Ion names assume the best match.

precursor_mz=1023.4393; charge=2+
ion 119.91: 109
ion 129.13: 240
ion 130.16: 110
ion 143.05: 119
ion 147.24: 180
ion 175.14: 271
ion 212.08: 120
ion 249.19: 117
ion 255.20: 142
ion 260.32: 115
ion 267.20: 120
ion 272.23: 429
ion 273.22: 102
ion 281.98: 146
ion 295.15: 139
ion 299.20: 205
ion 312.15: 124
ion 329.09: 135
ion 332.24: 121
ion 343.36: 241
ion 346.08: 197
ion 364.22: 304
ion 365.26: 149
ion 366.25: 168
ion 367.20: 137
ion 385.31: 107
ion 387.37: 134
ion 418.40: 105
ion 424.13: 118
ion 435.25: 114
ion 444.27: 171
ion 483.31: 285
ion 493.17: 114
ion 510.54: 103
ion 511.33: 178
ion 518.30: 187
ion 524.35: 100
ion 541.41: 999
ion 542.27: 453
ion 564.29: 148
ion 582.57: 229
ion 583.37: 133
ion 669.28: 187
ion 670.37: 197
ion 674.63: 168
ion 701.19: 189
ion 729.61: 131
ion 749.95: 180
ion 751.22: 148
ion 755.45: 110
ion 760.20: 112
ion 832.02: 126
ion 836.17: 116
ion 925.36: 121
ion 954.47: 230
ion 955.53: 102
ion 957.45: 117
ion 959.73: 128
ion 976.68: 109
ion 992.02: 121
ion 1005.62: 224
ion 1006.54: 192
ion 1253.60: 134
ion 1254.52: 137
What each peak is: 175.14: y1 +R, 272.23: y2 +P, 343.36: y3 +A, 444.27: y4 +T, 541.41: y5 +P, 669.28: y6 +Q, 954.47: y9 +GNN, 364.22: b3 +DTM[+15.9949], 511.33: b4 +F, 729.61: b6 +AF, 255.20: y2-NH3, 524.35: y5-NH3, 346.08: b3-H2O, 493.17: b4-H2O, 564.29: b5-H2O, 483.31: a4, 542.27: y5 isotope, 955.53: y9 isotope
Sequence: DTM[+15.9949]FAFSM[+15.9949]EGNNQPTAPR
Confidence: 99%
Alternatives: n/a
Elemental formula: C85H128N24O31S2
Error: +1.1 ppm
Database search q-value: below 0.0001

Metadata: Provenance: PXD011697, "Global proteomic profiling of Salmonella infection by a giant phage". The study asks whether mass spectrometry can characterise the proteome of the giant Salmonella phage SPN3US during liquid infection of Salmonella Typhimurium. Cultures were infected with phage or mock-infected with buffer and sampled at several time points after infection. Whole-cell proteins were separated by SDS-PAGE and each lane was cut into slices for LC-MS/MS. Sample details: organism: Salmonella enterica serovar Typhimurium; material: cells; medium: M9CA medium with glucose. Protease for the digest: trypsin. The instrument in this experiment was Orbitrap Fusion Lumos. MS2 resolution: low (0.5 m/z tolerance).